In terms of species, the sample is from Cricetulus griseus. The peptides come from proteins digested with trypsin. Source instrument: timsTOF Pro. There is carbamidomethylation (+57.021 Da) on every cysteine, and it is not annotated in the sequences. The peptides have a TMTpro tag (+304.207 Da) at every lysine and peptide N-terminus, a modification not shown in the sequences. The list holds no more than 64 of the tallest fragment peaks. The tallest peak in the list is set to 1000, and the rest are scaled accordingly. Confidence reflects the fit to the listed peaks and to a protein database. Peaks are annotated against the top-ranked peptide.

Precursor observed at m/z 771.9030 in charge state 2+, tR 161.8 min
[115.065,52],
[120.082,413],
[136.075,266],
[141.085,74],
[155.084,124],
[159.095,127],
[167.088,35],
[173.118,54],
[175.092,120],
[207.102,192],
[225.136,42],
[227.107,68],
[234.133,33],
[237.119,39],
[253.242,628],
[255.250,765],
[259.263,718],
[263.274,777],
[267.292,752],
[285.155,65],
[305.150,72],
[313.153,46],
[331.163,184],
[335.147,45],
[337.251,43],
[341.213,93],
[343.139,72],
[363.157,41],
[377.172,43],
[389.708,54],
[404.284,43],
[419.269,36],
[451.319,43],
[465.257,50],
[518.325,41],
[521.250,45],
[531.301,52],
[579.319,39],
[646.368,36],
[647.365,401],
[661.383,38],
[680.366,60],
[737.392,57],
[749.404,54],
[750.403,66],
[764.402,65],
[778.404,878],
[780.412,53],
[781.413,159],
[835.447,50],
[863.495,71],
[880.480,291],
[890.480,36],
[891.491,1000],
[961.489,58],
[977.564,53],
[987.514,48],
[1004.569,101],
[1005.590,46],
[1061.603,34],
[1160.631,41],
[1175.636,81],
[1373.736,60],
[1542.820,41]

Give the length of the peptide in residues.
The peptide has 12 residues.

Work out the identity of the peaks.
mz,ion
237.119,y2
404.284,b1
518.325,b2
647.365,b3
778.404,b4
891.491,b5
1004.569,b6
1061.603,b7
1175.636,b9
863.495,a5
285.155,internal IGGG
120.082,imm F

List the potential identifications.
VNEMIIGGGMAF (prob. 99%)